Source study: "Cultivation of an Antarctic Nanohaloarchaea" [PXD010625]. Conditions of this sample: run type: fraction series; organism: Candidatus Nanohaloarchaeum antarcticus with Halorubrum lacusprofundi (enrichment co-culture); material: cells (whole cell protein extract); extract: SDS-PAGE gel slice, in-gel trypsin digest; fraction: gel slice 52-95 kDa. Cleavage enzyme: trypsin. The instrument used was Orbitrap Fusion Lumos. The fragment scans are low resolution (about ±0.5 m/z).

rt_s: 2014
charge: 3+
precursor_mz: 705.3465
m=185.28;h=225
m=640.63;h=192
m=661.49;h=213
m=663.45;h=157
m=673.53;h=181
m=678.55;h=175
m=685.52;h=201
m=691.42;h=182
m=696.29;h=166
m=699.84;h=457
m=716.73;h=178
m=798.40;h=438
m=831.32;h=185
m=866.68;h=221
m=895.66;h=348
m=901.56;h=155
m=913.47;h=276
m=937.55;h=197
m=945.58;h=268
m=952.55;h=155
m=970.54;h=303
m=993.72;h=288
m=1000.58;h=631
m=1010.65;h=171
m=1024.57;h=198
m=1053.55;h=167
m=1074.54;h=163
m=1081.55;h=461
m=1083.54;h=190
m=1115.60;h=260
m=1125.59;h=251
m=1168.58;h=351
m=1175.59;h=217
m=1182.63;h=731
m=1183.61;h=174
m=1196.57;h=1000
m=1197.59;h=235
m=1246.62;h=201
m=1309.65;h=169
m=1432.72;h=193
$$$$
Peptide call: KPVEEVWATEFHEELDR
How sure: 0.99
PTMs: none | Error: +2.9 ppm | Share of listed intensity explained: 27% | Bond coverage: 11 of 16 | Order not shown by the fragments: P2-V3, E5-V6, E13-D16
Fragment annotation: 661.49 [y5+]; 716.73 [y11++]; 798.40 [y6+]; 831.32 [y13++]; 895.66 [y14++]; 945.58 [y7+]; 970.54 [b16++]; 993.72 [y16++]; 1074.54 [y8+]; 1175.59 [y9+]; 1246.62 [y10+]; 1432.72 [y11+]